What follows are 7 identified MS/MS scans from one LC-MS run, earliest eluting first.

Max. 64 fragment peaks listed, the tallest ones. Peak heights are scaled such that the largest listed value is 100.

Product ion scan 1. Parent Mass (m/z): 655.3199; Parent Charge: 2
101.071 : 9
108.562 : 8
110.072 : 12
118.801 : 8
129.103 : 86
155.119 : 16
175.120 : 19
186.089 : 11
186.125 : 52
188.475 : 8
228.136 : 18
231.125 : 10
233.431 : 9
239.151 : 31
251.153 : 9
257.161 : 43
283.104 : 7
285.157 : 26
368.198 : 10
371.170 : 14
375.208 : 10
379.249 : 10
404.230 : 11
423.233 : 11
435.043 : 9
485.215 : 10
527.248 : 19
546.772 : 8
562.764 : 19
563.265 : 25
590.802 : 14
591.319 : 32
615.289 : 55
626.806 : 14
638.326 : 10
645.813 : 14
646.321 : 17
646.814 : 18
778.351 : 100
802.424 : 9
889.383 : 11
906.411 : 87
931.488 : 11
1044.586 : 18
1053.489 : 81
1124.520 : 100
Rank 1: GKAFQYSSHER (0.99)
PTMs: none
Formula: C57H84N18O18
Monoisotopic mass: 1308.6211 Da
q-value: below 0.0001
Precursor neutral mass: 1308.625 Da
Fragment matches: {"y1+": 175.120, "y5+": 615.289, "y6+": 778.351, "y7+": 906.411, "y8+": 1053.489, "y8++": 527.248, "y9+": 1124.520, "y9++": 562.764, "y10++": 626.806, "b2+": 186.125, "b3+": 257.161, "b4+": 404.230, "y7-NH3+": 889.383, "b3-H2O+": 239.151, "p-H2O++": 646.321, "p-NH3++": 646.814, "immonium Q": 101.071, "immonium H": 110.072, "y9++ M+1": 563.265}

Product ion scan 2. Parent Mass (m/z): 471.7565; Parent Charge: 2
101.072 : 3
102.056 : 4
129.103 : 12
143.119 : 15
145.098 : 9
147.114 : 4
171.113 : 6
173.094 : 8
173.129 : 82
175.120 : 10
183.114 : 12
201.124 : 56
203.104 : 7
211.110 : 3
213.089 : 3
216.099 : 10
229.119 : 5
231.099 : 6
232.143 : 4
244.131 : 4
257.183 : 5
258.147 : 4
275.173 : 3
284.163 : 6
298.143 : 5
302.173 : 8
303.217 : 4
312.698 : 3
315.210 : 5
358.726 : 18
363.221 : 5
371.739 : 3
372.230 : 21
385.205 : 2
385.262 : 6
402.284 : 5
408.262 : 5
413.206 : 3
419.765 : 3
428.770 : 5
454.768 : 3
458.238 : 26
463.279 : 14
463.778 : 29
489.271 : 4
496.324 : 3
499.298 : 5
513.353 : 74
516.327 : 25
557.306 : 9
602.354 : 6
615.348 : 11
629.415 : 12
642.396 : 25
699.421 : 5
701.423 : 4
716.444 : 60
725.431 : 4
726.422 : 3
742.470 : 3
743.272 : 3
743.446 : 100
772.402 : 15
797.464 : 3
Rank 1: GISQVPEGR (0.90)
PTMs: none
Formula: C39H67N13O14
Monoisotopic mass: 941.4930 Da
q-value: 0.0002
Precursor neutral mass: 941.498 Da
Fragment matches: {"y1+": 175.120, "y2+": 232.143, "y4+": 458.238, "y5+": 557.306, "y7+": 772.402, "b2+": 171.113, "b3+": 258.147, "a2+": 143.119, "immonium Q": 101.072, "immonium E": 102.056}

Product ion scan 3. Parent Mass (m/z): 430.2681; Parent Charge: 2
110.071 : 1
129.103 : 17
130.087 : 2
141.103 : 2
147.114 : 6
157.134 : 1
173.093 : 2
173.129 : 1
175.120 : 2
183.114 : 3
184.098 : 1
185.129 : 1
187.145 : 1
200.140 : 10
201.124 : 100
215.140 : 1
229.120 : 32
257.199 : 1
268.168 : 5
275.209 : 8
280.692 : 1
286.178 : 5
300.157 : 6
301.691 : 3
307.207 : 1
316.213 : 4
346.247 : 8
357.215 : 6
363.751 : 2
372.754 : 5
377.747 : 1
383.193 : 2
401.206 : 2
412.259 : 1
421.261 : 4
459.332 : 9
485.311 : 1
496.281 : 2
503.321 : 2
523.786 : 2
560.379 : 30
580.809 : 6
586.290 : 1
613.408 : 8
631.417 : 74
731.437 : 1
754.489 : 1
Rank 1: DLATLAKK (0.99)
PTMs: none
Formula: C38H70N10O12
Monoisotopic mass: 858.5175 Da
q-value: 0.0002
Precursor neutral mass: 858.522 Da
Fragment matches: {"y1+": 147.114, "y2+": 275.209, "y3+": 346.247, "y4+": 459.332, "y5+": 560.379, "y5++": 280.692, "y6+": 631.417, "y6++": 316.213, "y7++": 372.754, "b2+": 229.120, "b3+": 300.157, "b4+": 401.206, "b7++": 357.215, "y1-H2O+": 129.103, "y1-NH3+": 130.087, "y2-H2O+": 257.199, "y6-H2O+": 613.408, "y6-H2O++": 307.207, "y7-H2O++": 363.751, "b4-H2O+": 383.193, "b5-H2O+": 496.281, "a2+": 201.124, "p-H2O++": 421.261, "internal LA-CO": 157.134, "internal AT": 173.093, "internal LA": 185.129, "internal TL-CO": 187.145, "internal AK": 200.140, "internal TL": 215.140, "internal LAT-H2O": 268.168, "internal LAT": 286.178}

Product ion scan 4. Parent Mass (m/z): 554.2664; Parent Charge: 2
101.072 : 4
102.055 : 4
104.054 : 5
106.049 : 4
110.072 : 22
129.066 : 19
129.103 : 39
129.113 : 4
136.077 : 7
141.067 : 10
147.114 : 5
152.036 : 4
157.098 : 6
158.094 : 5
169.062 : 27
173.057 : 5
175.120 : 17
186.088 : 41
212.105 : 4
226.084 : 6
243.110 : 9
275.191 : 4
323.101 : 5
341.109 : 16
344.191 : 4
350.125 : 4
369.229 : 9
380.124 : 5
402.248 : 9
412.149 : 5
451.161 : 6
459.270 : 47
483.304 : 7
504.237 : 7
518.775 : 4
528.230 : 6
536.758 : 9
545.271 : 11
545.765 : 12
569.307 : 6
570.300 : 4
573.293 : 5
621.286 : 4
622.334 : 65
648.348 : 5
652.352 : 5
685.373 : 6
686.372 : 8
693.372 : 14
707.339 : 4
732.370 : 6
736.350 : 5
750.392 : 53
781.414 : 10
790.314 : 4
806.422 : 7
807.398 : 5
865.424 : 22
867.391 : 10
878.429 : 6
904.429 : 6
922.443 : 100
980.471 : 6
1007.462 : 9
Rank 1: GQGDGAYGGGLR (0.99)
PTMs: none
Formula: C45H70N16O17
Monoisotopic mass: 1106.5105 Da
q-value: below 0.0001
Precursor neutral mass: 1106.518 Da
Fragment matches: {"y1+": 175.120, "y4+": 402.248, "y5+": 459.270, "y6+": 622.334, "y7+": 693.372, "y8+": 750.392, "y9+": 865.424, "y10+": 922.443, "b2+": 186.088, "b3+": 243.110, "y10-H2O+": 904.429, "b2-NH3+": 169.062, "b3-NH3+": 226.084, "b4-NH3+": 341.109, "a2+": 158.094, "internal GA": 129.066, "internal GD": 173.057, "immonium Q": 101.072, "immonium R": 129.113, "immonium Y": 136.077}

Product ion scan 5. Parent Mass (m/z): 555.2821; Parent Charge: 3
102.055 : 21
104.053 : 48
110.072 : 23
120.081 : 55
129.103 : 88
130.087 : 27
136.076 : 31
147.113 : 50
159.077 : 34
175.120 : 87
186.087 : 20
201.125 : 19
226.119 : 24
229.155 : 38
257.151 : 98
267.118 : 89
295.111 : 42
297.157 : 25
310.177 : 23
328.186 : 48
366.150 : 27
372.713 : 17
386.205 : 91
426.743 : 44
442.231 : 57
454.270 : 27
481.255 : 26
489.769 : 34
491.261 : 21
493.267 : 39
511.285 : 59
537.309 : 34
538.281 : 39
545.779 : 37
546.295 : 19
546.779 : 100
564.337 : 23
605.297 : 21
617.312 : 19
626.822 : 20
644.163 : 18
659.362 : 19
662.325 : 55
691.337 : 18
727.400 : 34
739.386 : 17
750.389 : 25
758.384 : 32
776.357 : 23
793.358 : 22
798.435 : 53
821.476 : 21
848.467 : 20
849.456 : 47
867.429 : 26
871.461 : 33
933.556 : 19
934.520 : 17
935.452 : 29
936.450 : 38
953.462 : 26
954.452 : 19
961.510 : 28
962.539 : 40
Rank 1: KGEPQAFLMGNSATGR (0.90)
PTMs: none
Formula: C70H114N22O23S
Monoisotopic mass: 1662.8148 Da
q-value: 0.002
Precursor neutral mass: 1662.824 Da
Fragment matches: {"y1+": 175.120, "y5+": 491.261, "y6+": 605.297, "y7+": 662.325, "y8+": 793.358, "b7+": 758.384, "b8+": 871.461, "b3-H2O+": 297.157, "immonium E": 102.055, "immonium M": 104.053, "immonium F": 120.081}

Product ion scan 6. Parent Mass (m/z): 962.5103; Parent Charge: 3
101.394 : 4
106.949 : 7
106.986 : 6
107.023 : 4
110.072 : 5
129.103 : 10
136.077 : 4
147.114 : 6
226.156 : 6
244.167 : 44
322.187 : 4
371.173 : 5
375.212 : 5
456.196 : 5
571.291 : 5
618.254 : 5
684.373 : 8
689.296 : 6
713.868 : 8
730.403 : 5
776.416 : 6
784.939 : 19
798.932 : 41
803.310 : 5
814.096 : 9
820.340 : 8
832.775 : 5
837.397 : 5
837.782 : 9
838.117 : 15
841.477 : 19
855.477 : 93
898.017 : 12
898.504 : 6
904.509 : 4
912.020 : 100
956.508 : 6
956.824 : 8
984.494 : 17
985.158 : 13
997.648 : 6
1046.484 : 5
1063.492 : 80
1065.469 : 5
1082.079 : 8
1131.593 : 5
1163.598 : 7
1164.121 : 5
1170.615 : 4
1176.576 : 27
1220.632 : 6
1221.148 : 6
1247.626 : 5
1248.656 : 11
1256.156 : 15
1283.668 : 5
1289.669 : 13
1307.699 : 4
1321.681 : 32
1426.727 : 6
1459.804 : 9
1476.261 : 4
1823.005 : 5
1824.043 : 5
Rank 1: RLIQGGETKEYLAHLIPEGGYNAMPK (0.90)
PTMs: none
Formula: C129H205N35O38S
Monoisotopic mass: 2884.4905 Da
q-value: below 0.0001
Precursor neutral mass: 2884.509 Da
Fragment matches: {"y1+": 147.114, "y2+": 244.167, "y3+": 375.212, "y8+": 837.397, "y10+": 1063.492, "y11+": 1176.576, "y12+": 1289.669, "y13+": 1426.727, "y13++": 713.868, "b8+": 855.477, "b13+": 1459.804, "b13++": 730.403, "b14++": 798.932, "b16+": 1823.005, "b16++": 912.020, "b20++": 1082.079, "b21++": 1163.598, "b22++": 1220.632, "b23++": 1256.156, "b24++": 1321.681, "y1-H2O+": 129.103, "y2-H2O+": 226.156, "y10-NH3+": 1046.484, "b23-NH3++": 1247.626, "p-H2O+++": 956.508, "p-NH3+++": 956.824, "internal LAH": 322.187, "internal PEGGYN": 618.254, "immonium H": 110.072, "immonium Y": 136.077}

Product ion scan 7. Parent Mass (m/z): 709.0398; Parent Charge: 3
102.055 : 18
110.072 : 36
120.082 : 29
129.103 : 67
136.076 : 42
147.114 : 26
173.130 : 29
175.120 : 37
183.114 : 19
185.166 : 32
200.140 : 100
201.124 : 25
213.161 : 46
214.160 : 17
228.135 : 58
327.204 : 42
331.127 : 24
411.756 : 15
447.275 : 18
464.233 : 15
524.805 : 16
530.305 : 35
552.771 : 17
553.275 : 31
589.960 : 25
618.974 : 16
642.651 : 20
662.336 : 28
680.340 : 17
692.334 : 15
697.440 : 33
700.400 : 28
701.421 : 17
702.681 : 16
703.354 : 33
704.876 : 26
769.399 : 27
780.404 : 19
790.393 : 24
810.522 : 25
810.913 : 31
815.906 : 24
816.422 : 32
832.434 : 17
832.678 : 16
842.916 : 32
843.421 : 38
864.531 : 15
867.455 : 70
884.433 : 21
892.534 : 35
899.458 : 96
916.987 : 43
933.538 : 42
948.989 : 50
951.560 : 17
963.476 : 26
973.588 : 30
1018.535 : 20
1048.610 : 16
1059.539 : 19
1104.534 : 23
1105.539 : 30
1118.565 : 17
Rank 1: NLVLM[+15.9949]ESRFPSEAQLAFR at M+1 (0.90)
PTMs: oxidation on M5
Formula: C94H150N26O28S
Monoisotopic mass: 2123.0834 Da
Precursor neutral mass: 2124.098 Da (M+1 peak)
Fragment matches: {"y1+": 175.120, "y9+": 1018.535, "y12++": 704.876, "y13++": 769.399, "y14++": 842.916, "y15++": 899.458, "y16++": 948.989, "b2+": 228.135, "b3+": 327.204, "y14-CH4SO++": 810.913, "y15-CH4SO++": 867.455, "y16-CH4SO++": 916.987, "a2+": 200.140, "immonium E": 102.055, "immonium F": 120.082, "y14++ M+1": 843.421}
Looks chimeric with: TGGDIYIGIVGPVR, 2+, precursor 708.90. Ions: b4+ 331.127, y7+ 697.440, y8+ 810.522, y9+ 973.588

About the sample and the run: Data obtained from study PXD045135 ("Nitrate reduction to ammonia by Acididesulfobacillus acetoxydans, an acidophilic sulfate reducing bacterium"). In terms of species, the sample is from Acididesulfobacillus acetoxydans. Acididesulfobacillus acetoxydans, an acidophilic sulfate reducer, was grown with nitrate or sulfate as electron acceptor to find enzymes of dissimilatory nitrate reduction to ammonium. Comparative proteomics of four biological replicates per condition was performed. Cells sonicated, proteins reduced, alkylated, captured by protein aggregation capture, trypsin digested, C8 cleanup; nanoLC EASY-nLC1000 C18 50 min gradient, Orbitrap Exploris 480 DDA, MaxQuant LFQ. Recorded for this sample: strain: DSM 29876; material: cells; medium: anoxic basal medium with glycerol and yeast extract; time: mid-exponential phase; treatment: sulfate as electron acceptor (20 mM sulfate). Protease: trypsin. Mass spectrometer: Orbitrap Exploris 480. Fragmentation method: HCD.